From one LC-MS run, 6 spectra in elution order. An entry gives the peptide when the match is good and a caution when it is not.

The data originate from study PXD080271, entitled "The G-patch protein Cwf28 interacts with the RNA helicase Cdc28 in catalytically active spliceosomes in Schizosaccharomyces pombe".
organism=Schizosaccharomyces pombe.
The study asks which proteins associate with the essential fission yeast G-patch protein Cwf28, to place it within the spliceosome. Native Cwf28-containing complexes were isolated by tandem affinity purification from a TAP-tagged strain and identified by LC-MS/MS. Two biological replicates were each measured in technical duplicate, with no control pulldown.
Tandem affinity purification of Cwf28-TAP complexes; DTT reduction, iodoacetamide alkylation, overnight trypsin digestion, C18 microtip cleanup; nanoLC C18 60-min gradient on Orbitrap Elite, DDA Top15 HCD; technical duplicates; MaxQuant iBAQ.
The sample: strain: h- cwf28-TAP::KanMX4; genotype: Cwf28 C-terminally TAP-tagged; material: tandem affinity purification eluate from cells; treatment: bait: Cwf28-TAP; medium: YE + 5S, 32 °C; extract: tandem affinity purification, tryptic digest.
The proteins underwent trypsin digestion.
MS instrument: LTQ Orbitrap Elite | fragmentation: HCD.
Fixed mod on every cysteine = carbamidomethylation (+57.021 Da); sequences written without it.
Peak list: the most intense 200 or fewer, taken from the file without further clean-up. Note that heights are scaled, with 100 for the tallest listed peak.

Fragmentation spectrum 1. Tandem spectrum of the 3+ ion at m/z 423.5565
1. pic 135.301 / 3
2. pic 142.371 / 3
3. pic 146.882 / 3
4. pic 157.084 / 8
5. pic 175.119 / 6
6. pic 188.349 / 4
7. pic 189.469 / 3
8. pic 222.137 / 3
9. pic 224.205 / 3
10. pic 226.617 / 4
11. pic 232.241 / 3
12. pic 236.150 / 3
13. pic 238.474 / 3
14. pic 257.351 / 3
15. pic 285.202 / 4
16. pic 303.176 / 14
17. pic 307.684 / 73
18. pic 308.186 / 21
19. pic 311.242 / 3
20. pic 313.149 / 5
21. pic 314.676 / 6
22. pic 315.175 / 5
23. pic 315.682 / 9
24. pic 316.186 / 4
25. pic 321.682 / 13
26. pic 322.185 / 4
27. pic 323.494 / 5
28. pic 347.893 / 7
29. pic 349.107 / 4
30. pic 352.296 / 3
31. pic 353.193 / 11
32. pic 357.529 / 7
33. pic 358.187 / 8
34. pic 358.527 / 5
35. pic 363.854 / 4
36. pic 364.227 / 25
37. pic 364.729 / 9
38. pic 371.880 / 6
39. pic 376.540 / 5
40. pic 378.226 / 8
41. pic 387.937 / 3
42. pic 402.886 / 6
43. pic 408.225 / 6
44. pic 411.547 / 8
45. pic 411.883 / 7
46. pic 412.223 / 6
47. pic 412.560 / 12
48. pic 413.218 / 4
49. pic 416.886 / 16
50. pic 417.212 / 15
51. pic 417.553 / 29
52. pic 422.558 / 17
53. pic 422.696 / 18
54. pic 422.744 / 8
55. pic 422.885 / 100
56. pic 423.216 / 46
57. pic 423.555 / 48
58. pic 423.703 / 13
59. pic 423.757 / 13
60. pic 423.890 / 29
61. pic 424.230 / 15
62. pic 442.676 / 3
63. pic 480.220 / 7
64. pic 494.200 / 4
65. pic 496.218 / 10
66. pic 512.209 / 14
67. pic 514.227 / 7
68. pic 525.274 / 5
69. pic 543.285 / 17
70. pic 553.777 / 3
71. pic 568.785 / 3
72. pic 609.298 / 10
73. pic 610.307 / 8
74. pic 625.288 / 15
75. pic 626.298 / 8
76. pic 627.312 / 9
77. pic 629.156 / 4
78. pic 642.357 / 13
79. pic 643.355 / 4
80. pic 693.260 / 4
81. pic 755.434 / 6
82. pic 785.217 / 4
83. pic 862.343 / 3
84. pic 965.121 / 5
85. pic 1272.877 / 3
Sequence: unassigned

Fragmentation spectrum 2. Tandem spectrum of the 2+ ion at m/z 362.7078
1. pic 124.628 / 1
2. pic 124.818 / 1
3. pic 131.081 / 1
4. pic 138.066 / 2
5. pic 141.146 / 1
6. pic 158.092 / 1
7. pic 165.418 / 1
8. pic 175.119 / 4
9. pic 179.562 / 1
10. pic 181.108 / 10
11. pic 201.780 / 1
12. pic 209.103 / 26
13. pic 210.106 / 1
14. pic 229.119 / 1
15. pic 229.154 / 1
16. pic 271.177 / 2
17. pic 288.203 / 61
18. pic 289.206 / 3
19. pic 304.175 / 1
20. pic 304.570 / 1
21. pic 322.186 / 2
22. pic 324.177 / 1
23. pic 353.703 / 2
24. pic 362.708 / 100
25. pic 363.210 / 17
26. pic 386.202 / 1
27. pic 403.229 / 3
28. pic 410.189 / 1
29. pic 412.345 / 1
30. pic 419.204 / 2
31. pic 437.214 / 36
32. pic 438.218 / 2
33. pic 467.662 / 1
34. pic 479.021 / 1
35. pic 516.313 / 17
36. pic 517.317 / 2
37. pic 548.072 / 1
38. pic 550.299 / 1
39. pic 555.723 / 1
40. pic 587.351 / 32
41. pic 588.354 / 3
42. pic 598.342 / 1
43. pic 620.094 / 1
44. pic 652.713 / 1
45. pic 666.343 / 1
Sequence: HAQAVAK
Confidence: 0.25
Ion assignments:
181.108	a2
209.103	b2
210.106	b2 iso1
353.703	p-18^2+
362.708	p^2+
363.210	p^2+ iso1
516.313	y5
517.317	y5 iso1
587.351	y6
588.354	y6 iso1

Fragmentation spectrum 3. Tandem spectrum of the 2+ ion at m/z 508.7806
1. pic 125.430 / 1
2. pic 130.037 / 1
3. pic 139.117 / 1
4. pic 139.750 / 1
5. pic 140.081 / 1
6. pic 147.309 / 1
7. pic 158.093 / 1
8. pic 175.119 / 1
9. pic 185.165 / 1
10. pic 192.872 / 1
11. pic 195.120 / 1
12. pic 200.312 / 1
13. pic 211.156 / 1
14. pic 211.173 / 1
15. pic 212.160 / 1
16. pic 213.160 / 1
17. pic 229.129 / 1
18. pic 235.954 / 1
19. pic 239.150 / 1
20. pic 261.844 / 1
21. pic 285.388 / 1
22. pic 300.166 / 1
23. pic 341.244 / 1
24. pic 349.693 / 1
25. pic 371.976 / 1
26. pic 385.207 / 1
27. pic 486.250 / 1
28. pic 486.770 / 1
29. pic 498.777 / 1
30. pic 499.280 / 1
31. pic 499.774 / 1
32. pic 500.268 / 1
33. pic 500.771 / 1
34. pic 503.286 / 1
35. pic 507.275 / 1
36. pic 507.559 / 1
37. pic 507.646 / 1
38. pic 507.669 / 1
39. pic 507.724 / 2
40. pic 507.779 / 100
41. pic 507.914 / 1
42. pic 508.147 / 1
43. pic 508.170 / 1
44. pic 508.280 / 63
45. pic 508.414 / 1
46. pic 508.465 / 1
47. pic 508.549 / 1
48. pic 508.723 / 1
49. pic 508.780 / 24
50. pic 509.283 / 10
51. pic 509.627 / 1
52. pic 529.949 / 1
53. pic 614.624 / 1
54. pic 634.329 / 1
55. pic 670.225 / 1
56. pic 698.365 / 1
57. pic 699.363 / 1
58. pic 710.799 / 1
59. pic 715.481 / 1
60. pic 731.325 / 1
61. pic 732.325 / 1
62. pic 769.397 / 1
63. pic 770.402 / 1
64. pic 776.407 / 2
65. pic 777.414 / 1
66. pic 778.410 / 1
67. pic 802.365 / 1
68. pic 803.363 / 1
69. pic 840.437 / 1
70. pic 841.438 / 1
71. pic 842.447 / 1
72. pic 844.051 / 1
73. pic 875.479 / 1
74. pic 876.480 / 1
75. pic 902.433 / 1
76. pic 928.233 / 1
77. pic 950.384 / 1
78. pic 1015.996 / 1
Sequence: unknown

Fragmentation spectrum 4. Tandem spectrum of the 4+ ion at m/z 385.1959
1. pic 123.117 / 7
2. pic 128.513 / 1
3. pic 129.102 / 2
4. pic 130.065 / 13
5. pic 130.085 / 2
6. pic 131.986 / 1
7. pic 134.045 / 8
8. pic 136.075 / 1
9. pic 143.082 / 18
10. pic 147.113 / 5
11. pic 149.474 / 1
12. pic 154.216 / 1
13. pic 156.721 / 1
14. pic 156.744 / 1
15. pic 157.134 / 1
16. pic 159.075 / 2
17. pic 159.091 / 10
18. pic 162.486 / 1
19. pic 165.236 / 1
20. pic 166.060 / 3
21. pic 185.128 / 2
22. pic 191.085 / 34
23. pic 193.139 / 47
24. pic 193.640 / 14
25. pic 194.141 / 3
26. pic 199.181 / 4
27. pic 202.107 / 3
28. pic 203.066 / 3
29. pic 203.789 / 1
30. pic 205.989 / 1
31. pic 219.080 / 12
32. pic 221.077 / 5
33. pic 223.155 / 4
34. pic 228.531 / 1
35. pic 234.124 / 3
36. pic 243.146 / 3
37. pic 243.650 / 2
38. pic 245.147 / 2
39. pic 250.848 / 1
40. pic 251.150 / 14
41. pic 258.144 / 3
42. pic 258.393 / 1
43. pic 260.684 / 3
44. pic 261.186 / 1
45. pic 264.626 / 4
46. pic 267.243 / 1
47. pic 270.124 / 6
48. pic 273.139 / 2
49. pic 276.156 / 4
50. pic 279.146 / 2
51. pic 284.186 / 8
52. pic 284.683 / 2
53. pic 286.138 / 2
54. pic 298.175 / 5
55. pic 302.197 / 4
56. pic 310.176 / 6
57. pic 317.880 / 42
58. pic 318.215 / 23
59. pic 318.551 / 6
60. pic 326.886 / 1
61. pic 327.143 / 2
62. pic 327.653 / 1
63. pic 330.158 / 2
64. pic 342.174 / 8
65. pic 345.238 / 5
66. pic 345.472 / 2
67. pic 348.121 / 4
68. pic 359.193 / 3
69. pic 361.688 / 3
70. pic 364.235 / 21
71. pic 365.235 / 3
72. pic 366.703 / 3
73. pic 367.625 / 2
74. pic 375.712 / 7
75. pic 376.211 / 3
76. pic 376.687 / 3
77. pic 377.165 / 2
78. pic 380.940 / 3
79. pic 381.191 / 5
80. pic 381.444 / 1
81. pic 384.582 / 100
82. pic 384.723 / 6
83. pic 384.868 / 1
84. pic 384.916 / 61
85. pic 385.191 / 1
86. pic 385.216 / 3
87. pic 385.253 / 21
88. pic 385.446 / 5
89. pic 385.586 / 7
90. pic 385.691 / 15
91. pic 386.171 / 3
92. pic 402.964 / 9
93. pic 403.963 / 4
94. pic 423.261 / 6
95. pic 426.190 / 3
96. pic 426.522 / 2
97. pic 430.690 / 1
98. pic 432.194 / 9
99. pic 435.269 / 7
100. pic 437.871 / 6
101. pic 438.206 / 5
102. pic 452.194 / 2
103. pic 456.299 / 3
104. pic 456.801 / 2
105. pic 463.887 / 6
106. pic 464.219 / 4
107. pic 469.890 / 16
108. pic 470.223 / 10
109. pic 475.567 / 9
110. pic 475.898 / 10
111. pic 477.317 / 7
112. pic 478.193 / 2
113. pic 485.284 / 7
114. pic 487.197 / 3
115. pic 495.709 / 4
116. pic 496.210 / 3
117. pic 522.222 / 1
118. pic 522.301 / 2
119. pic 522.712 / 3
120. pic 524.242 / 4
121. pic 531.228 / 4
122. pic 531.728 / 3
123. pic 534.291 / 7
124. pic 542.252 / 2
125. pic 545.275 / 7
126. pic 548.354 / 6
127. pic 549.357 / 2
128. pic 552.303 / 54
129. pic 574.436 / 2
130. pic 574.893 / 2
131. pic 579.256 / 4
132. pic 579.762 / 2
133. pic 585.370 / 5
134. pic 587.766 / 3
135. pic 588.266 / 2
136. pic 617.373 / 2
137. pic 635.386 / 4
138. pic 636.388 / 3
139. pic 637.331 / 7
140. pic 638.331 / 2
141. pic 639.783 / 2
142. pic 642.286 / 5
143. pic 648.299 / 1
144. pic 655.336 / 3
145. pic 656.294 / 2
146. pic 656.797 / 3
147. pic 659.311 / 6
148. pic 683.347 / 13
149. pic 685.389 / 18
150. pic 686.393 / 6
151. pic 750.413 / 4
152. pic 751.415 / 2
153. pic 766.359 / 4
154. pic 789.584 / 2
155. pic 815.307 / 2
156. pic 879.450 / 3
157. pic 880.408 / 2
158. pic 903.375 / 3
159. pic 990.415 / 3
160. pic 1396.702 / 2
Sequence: unknown

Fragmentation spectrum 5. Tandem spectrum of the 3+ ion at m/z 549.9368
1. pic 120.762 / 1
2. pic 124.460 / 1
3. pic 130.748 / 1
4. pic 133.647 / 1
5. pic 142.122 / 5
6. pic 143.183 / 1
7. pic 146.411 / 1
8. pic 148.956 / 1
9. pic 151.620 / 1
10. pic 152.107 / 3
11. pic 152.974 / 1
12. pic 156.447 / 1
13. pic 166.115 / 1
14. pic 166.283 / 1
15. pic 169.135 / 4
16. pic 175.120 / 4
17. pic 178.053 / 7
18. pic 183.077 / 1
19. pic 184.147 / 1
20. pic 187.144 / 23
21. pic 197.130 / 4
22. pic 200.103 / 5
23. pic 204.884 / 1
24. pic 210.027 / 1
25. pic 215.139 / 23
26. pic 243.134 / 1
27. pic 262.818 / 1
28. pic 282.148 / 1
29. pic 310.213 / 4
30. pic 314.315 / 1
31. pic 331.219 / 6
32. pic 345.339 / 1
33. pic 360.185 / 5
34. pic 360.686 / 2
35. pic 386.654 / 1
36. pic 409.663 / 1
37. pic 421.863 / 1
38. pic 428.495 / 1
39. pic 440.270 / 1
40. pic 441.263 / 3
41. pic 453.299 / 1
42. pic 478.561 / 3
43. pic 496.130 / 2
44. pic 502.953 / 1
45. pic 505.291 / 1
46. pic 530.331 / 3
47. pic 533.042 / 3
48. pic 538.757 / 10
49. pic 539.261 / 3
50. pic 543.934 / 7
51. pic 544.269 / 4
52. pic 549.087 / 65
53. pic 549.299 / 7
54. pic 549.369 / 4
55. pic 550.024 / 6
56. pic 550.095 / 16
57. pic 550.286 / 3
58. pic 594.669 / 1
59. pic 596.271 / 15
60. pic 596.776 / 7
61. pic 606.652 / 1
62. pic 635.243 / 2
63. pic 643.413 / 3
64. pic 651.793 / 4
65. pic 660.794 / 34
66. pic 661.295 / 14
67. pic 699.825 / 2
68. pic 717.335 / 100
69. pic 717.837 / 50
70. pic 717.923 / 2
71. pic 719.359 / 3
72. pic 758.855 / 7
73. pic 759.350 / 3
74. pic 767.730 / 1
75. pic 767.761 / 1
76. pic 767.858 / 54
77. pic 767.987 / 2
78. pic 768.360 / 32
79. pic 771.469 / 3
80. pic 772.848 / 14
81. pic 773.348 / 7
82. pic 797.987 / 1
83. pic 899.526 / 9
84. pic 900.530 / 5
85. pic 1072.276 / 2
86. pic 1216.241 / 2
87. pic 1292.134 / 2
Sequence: no reliable match

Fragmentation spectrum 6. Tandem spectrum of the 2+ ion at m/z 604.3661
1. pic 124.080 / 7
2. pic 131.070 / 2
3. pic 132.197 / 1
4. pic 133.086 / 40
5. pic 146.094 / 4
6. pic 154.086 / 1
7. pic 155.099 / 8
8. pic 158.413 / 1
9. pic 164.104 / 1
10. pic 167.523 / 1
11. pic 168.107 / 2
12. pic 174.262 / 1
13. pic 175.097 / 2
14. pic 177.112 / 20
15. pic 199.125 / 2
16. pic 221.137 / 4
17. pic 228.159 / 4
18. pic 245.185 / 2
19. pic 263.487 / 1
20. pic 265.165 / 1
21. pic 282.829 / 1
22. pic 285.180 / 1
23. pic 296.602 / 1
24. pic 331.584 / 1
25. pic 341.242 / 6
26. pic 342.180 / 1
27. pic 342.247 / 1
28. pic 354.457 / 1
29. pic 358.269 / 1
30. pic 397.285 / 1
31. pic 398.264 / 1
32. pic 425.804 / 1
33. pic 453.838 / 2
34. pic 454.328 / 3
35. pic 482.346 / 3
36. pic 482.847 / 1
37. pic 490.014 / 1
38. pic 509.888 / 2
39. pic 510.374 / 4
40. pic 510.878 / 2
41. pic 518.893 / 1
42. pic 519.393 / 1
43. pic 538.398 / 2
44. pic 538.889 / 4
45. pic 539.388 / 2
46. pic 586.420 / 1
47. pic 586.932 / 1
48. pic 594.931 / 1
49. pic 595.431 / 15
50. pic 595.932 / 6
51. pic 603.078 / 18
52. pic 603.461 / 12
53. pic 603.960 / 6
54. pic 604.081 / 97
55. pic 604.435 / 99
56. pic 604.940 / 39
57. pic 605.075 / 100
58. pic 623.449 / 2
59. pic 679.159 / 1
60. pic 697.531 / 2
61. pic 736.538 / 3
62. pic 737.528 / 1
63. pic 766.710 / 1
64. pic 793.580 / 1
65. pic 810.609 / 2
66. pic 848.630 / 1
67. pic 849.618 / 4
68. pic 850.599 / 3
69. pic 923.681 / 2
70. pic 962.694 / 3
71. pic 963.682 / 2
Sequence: not identified